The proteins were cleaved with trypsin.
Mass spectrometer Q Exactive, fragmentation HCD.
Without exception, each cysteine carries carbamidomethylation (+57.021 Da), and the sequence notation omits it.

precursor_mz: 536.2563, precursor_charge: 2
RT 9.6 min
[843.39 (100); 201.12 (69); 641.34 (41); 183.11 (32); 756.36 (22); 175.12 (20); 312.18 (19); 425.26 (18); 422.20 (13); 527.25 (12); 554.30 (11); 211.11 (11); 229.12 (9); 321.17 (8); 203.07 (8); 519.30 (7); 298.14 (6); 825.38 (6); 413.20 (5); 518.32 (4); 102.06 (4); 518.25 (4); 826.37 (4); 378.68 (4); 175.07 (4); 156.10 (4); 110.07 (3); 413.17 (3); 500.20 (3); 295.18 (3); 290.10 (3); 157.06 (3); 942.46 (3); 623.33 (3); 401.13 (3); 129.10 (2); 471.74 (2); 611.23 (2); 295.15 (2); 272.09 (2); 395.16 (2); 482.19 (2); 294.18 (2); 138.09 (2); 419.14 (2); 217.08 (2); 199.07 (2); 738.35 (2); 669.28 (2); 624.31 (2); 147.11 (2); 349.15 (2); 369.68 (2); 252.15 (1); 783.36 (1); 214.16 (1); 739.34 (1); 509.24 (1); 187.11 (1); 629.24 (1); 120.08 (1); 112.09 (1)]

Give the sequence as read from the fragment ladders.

Given a precursor m/z of 536.2563 and a charge of 2+, the neutral mass equals 1070.498 Da.

For the y series, read from the C-terminus and start from water plus a proton (19.018):
y1 175.12: +156.10 = R
y2 312.18: +137.06 = H
y3 425.26: +113.08 = L/I
y4 554.30: +129.04 = E
y5 641.34: +87.04 = S
y6 756.36: +115.02 = D
y7 843.39: +87.03 = S
y8 942.46: +99.07 = V
Subtract the last y ion from the whole peptide (MH+): 129.05 = E

Match = EVSDSEIHR, mass (calc.) = 1070.499 Da. The mass differences alone cannot distinguish L from I.

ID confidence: 0.99
Fragment matches:
a1: 102.06
immonium H: 110.07
immonium R-NH3: 112.09
internal SD-CO: 175.07
y1: 175.12
internal VS: 187.11
internal SE-H2O: 199.07
a2: 201.12
internal SD: 203.07
b2-H2O: 211.11
internal SE: 217.08
b2: 229.12
internal SDS-H2O: 272.09
internal SDS: 290.10
y2-NH3: 295.15
b3-H2O: 298.14
y2: 312.18
y5++: 321.17
y6-H2O++: 369.68
y6++: 378.68
b4-H2O: 413.17
y7-H2O++: 413.20
internal SDSE: 419.14
y7++: 422.20
y3: 425.26
y8++: 471.74
b5-H2O: 500.20
prec-H2O++: 527.25
y4: 554.30
y5-H2O: 623.33
y5-NH3: 624.31
b6-H2O: 629.24
y5: 641.34
y6-H2O: 738.35
y6-NH3: 739.34
y6: 756.36
y7-H2O: 825.38
y7-NH3: 826.37
y7: 843.39
y8: 942.46